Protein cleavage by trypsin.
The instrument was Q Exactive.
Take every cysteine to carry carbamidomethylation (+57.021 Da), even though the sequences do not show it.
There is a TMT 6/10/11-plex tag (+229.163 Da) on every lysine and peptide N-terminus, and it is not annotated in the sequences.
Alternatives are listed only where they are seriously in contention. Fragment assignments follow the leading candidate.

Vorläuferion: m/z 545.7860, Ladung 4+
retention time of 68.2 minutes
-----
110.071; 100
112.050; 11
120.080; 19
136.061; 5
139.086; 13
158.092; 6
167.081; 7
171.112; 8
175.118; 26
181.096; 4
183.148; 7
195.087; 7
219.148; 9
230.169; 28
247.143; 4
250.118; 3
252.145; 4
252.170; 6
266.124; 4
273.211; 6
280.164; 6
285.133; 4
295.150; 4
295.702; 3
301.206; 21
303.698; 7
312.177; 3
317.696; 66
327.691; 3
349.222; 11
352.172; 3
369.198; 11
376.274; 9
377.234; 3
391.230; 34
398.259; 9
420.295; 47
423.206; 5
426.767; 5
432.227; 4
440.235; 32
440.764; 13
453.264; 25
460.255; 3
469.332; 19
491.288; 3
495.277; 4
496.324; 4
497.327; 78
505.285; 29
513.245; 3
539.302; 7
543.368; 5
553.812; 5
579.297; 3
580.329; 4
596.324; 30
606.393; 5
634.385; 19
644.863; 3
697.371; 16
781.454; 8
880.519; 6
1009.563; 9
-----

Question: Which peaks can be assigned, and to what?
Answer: 110.071 is imm H, 497.327 is b3, 317.696 is b4 2+, 391.230 is b5 2+, 440.235 is y4, 596.324 is y6, 505.285 is b7 2+, 230.169 is intact tag, 175.118 is y1, 301.206 is b1, 634.385 is b4, 120.080 is imm F, 469.332 is a3, 697.371 is y7, 440.764 is b6 2+, 369.198 is y3, 398.259 is b2, 1009.563 is b7, 219.148 is internal FV-CO, 171.112 is internal VA, 781.454 is b5, 539.302 is y5, 195.087 is internal GH, 880.519 is b6, 158.092 is y1-NH3, 273.211 is a1, 553.812 is b8 2+, 606.393 is a4, 423.206 is y4-NH3, 266.124 is internal AGH, 285.133 is internal HF, 247.143 is internal FV, 295.150 is y2-NH3, 432.227 is y9-H3PO4 2+, 352.172 is y3-NH3, 312.177 is y2, 644.863 is b10-H3PO4 2+, 513.245 is internal HFVE, 579.297 is y6-NH3

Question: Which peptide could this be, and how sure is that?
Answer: {"APVHFVEPLS(ph)PTGVAGHR": 0.99}